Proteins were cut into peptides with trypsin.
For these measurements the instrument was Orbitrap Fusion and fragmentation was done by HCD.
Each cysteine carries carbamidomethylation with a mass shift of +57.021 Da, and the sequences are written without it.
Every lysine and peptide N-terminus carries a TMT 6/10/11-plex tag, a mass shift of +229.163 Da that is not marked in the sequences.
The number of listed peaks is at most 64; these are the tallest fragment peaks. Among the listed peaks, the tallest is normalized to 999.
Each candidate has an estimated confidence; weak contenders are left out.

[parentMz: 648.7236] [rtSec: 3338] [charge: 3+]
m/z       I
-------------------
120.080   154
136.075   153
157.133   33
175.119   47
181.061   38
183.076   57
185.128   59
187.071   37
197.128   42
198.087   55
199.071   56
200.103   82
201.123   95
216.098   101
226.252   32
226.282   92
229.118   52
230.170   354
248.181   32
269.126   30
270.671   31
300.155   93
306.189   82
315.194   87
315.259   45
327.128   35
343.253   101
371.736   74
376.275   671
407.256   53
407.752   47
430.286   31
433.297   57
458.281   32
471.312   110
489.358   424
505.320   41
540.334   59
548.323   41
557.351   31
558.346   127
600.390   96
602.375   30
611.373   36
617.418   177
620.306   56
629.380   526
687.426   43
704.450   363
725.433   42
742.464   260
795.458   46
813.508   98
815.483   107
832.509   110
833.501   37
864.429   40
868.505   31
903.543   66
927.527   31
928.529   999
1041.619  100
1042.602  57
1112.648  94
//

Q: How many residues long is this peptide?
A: Number of residues: 14.

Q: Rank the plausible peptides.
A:
#1 IQSALADIAQSQLK | secure, 99%

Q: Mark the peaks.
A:
157.133: AL-CO internal
185.128: AL internal
187.071: AD internal
198.087: QS-H2O internal
200.103: AQ internal
201.123: DI-CO internal
216.098: QS internal
229.118: DI internal
230.170: intact tag
300.155: LAD internal
315.259: a1
343.253: b1
376.275: y1
407.752: y5-H2O++
471.312: b2
489.358: y2
540.334: b3-H2O
558.346: b3
600.390: y3-NH3
611.373: b4-H2O
617.418: y3
629.380: b4
687.426: y4-NH3
704.450: y4
725.433: b5-NH3
742.464: b5
813.508: b6
815.483: y5-NH3
832.509: y5
903.543: y6
928.529: b7
1041.619: b8
1112.648: b9